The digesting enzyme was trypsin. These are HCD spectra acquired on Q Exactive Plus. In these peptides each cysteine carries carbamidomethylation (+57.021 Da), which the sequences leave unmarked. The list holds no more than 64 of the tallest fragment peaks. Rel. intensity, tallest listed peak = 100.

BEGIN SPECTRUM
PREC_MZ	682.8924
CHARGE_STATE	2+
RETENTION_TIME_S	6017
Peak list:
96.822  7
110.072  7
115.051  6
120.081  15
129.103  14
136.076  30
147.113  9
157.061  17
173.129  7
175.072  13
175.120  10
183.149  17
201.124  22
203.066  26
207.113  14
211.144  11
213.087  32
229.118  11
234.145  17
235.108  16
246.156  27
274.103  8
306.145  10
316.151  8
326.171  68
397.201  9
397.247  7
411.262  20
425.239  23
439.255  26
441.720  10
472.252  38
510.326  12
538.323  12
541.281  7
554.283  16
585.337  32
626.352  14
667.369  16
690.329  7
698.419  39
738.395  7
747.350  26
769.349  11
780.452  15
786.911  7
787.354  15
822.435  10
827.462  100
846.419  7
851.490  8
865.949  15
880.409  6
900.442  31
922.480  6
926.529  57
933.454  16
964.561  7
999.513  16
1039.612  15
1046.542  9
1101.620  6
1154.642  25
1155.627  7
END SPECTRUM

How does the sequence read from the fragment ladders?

The precursor's neutral mass is 1363.770 Da, given m/z 682.8924 and charge 2+.

y ions read from the C-terminal end; the starting point is water plus a proton (19.018):
y1 175.120: +156.102 = R
y2 246.156: +71.036 = A
y4 472.252: +226.096 = a mass that would fit E + P
y5 585.337: +113.085 = L/I
y6 698.419: +113.082 = L/I
y7 827.462: +129.043 = E
y8 926.529: +99.067 = V
y9 1039.612: +113.083 = L/I
y10 1154.642: +115.030 = D
From the final y ion to the whole peptide (MH+): 210.14 = a mass that would fit L/I + P

Here is the b series, read from the N-terminus and starting from a proton (1.007):
b2 211.144: +210.137 = a mass that would fit L/I + P
b3 326.171: +115.027 = D
b4 439.255: +113.084 = L/I
b5 538.323: +99.068 = V
b6 667.369: +129.046 = E
b7 780.452: +113.083 = L/I

Together the steps give <210.137>DLVELL<226.096>AR, with each open stretch written as its mass. Each L may be isoleucine.

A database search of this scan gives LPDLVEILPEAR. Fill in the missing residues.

- LP: calculated 210.137, observed 210.137
- PE: calculated 226.095, observed 226.096
Calculated mass 1363.771 Da; observed 1363.770 Da.

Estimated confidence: 0.99
Peak labels: 175.120 [y1]; 246.156 [y2]; 472.252 [y4]; 585.337 [y5]; 698.419 [y6]; 827.462 [y7]; 926.529 [y8]; 1039.612 [y9]; 1154.642 [y10]; 626.352 [y11(2+)]; 211.144 [b2]; 326.171 [b3]; 439.255 [b4]; 538.323 [b5]; 667.369 [b6]; 780.452 [b7]; 1101.620 [b10-H2O]; 183.149 [a2]; 411.262 [a4]; 510.326 [a5]; 201.124 [int. DL-CO]; 213.087 [int. PD]; 229.118 [int. DL]; 425.239 [int. PDLV]; 554.283 [int. PDLVE]